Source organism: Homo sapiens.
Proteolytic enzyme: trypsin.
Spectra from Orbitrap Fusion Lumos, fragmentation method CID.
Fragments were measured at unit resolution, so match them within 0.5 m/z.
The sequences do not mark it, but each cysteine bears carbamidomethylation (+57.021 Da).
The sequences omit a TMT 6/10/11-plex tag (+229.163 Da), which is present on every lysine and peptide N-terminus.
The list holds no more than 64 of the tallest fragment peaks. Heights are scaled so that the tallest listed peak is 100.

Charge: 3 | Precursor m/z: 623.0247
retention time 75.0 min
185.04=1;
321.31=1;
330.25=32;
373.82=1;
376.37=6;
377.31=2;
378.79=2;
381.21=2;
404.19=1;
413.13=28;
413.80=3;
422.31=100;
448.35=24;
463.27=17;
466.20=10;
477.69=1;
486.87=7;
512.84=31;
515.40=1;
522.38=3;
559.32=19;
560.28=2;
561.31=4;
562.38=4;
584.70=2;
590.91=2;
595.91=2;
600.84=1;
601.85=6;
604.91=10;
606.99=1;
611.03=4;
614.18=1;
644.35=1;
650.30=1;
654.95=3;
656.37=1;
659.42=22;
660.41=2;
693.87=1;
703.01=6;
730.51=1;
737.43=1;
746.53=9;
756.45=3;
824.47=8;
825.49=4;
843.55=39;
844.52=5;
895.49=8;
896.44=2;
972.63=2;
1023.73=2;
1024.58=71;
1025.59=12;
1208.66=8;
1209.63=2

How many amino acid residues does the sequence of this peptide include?
14 residues.

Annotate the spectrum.
422.31 y6(2+)
1024.58 b8
843.55 y6
330.25 y4(2+)
512.84 b8(2+)
448.35 b7(2+)
659.42 y4
559.32 b3
463.27 y2
1025.59 b8 iso1
604.91 b10(2+)
746.53 y5 or b13(2+)
895.49 b7
824.47 b6
1208.66 b10
486.87 y7(2+)
376.37 y1
844.52 y6 iso1
561.31 b9(2+)
522.38 y8(2+)
654.95 y11(2+)
560.28 b3 iso1
972.63 y7
660.41 y4 iso1
377.31 y1 iso1
1209.63 b10 iso1
896.44 b7 iso1

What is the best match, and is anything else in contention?
1. ESLPPAAEPSPVSK (99%)

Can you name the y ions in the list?
y1, y2, y4, y6, y7, y8 and y11.